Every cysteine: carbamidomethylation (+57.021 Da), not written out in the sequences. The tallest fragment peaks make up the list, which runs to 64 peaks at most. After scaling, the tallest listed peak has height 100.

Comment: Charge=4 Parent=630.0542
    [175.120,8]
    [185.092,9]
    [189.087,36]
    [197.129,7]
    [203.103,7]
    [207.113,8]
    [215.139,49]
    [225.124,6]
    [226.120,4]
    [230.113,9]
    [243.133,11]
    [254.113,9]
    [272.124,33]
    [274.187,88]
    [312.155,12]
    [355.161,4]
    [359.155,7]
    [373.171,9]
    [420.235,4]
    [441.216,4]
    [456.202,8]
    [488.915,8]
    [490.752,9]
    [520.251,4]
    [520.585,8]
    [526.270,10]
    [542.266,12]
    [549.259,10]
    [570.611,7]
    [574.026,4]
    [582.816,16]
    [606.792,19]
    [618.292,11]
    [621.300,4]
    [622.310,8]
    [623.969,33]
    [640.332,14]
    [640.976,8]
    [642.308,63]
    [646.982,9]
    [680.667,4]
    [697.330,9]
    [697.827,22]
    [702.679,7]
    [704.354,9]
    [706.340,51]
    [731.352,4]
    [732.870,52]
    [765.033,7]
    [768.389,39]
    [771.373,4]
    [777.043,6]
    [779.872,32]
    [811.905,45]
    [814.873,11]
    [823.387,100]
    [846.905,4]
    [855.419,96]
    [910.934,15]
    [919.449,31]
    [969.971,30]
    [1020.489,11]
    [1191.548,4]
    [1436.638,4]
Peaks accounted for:
- 175.120: y1 +R
- 274.187: y2 +V
- 490.752: y8^2+
- 526.270: y9^2+ +A
- 582.816: y10^2+ +L
- 640.332: y11^2+ +D
- 704.354: y12^2+ +Q
- 732.870: y13^2+ +G
- 488.915: y13^3+
- 768.389: y14^2+ +A
- 811.905: y15^2+ +S
- 855.419: y16^2+ +S
- 570.611: y16^3+
- 919.449: y17^2+ +Q
- 969.971: y18^2+ +T
- 646.982: y18^3+
- 1020.489: y19^2+ +T
- 680.667: y19^3+
- 777.043: y22^3+ +TST
- 189.087: b2 +ST
- 846.905: y16-NH3^2+
- 910.934: y17-NH3^2+
- 272.124: b3-H2O
- 359.155: b4-H2O
- 185.092: internal PS
- 203.103: internal TT
- 230.113: internal TQ
Putative peptide: STTSTTTQSSAGQDLAHRPSNDVR
Est. probability: 0.99
Also possible: -
Elemental formula: C99H165N35O42
Precursor error: +1.0 ppm
Explained intensity: 52%
Protein: SHSP domain-containing protein (PSYICH_LOCUS2266, A0A9P0CE44)
Precursor neutral mass: 2516.188 Da
Residues the ladder does not order: S1-T2, T3-T5, H17-D22

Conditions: This one is from Psylliodes chrysocephalus. Experimental condition: material: whole body, adult females (pool of 4). Cleaved with trypsin. Note that the data were acquired on Q Exactive with HCD fragmentation.